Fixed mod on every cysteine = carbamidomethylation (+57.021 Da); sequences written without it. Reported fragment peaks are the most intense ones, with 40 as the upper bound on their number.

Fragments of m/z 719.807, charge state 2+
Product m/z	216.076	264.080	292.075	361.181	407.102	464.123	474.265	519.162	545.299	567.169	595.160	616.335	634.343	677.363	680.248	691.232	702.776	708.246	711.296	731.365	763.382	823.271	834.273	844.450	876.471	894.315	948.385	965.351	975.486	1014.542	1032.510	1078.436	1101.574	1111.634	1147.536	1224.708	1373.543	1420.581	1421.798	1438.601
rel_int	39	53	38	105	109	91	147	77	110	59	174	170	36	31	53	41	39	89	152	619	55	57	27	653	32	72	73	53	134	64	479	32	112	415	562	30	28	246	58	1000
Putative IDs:
#1 CMDGMIDAALEGR - firm
PTMs: only the fixed ones; Monoisotopic mass: 1437.6051 Da; Explained intensity: 78%; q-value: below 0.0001; From protein: UDP-galactopyranose mutase (PDIGIT_LOCUS7641, A0A9W4XN45); Protein positions: 145-157; Observed mass: 1437.599 Da; Stretches of unproven order: C1-M2, E11-R13
Matched peaks: a2 at 264.080, b2 at 292.075, y3 at 361.181, b3 at 407.102, b4 at 464.123, y4 at 474.265, y5 at 545.299, a5 at 567.169, b5 at 595.160, y6 at 616.335, a6 at 680.248, b6 at 708.246, prec-NH3^2 at 711.296, y7 at 731.365, b7 at 823.271, y8 at 844.450, b8 at 894.315, b9 at 965.351, y9 at 975.486, y10 at 1032.510, b10 at 1078.436, y11 at 1147.536, prec at 1438.601

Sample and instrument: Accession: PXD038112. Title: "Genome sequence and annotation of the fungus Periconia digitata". Sample origin: Periconia digitata. Mycelium ground in liquid nitrogen, sequential Tris/NaCl/urea/guanidine extraction, reduction, alkylation, trypsin digestion, C18 cleanup; nanoUHPLC timsTOF Pro PASEF DDA, Aurora C18 column, 57 min gradient. Recorded for this sample: strain: Y3 (CNCM I-4278); material: mycelium. Proteolytic enzyme: trypsin. Instrument = timsTOF Pro.